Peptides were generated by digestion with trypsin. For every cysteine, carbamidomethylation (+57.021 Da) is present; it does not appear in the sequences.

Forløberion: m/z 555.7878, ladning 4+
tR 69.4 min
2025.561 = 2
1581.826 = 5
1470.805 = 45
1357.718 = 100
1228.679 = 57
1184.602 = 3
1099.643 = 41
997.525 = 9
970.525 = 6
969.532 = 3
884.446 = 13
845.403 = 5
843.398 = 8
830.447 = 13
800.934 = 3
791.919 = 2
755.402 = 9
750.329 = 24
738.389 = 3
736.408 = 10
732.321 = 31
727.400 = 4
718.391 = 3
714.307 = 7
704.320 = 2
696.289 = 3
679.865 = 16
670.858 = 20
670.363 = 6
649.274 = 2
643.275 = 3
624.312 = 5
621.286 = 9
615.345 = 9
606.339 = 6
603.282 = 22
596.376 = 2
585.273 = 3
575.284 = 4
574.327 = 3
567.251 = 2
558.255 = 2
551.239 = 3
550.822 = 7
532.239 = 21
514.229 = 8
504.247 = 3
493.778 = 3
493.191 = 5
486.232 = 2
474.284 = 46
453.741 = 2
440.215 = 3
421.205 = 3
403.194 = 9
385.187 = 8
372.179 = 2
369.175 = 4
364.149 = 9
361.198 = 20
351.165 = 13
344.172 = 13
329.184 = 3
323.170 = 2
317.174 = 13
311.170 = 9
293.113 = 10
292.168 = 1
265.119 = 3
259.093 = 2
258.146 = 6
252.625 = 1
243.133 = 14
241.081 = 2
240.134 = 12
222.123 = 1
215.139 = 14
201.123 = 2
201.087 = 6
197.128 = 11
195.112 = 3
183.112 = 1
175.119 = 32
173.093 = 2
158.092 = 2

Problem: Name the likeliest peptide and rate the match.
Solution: EKYEAELEEIRNLEIWR
Probability: 0.99
Other contenders: none found

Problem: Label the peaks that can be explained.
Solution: 158.092 (y1-NH3), 173.093 (internal EA-CO), 175.119 (y1), 201.087 (internal EA), 215.139 (internal EL-CO), 240.134 (b2-H2O), 241.081 (internal EE-H2O), 243.133 (internal EL), 258.146 (b2), 259.093 (internal EE), 265.119 (internal YE-CO), 292.168 (internal KY), 293.113 (internal YE), 344.172 (y2-NH3), 361.198 (y2), 364.149 (internal YEA), 372.179 (internal ELE), 403.194 (b3-H2O), 421.205 (b3), 474.284 (y3), 493.191 (internal YEAE), 493.778 (y7++), 532.239 (b4-H2O), 603.282 (b5-H2O), 621.286 (b5), 670.363 (y10-H2O++), 670.858 (y10-NH3++), 727.400 (y11-NH3++), 732.321 (b6-H2O), 750.329 (b6), 791.919 (y12-NH3++), 830.447 (y6), 845.403 (b7-H2O), 969.532 (y7-NH3), 1099.643 (y8), 1228.679 (y9), 1357.718 (y10), 1470.805 (y11), 1581.826 (y12-H2O)

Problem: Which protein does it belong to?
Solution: Ketol-acid reductoisomerase, mitochondrial (SMACR_03111, A0A8S8ZUD5), residues 371 to 387.